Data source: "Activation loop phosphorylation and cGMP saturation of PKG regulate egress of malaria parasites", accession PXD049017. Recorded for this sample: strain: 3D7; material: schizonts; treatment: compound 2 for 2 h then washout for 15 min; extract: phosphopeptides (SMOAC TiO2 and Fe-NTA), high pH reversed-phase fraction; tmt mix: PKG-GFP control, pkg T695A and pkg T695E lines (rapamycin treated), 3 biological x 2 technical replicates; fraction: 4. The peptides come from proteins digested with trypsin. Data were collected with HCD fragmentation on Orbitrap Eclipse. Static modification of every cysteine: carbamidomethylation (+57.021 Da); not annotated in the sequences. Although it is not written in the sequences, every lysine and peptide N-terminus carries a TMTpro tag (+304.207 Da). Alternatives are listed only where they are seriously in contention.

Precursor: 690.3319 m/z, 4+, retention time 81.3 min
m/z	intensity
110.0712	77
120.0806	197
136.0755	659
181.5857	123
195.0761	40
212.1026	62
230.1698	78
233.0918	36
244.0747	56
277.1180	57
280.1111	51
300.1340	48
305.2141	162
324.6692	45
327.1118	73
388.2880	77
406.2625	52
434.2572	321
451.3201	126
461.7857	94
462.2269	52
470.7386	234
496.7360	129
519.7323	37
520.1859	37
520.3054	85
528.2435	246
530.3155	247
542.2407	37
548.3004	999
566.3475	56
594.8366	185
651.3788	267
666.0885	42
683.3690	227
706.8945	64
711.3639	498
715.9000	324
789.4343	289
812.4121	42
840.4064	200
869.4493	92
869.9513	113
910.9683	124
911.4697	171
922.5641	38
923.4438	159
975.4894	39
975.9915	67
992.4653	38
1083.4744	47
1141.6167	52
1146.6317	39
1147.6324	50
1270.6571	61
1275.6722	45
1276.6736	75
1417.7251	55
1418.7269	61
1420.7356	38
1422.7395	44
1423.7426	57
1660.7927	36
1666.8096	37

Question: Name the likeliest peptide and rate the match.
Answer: ENYET[Phospho]CFELEHSLRDK [0.99]

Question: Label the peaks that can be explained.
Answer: 110.07 = immonium H, 120.08 = immonium F, 136.08 = immonium Y, 277.12 = internal FE, 305.21 = intact tag, 406.26 = a1, 434.26 = b1, 451.32 = y1, 461.79 = y5++, 520.31 = a2, 530.32 = y6++, 548.30 = b2, 566.35 = y2, 594.84 = y7++, 651.38 = y8++, 683.37 = a3, 706.89 = y9-H2O++, 711.36 = b3, 715.90 = y9++, 789.43 = y10++, 812.41 = a4, 840.41 = b4, 869.45 = y11++, 869.95 = y11++ iso1, 910.97 = y12-H3PO4++, 911.47 = y12-H3PO4++ iso1, 922.56 = y5, 923.44 = b5-H3PO4, 975.49 = y13-H3PO4++, 975.99 = y13-H3PO4++ iso1, 1083.47 = b6-H3PO4

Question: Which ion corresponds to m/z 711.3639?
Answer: The annotation at m/z 711.3639 is b3, which stands for the first 3 residues (ENY), charge 1+.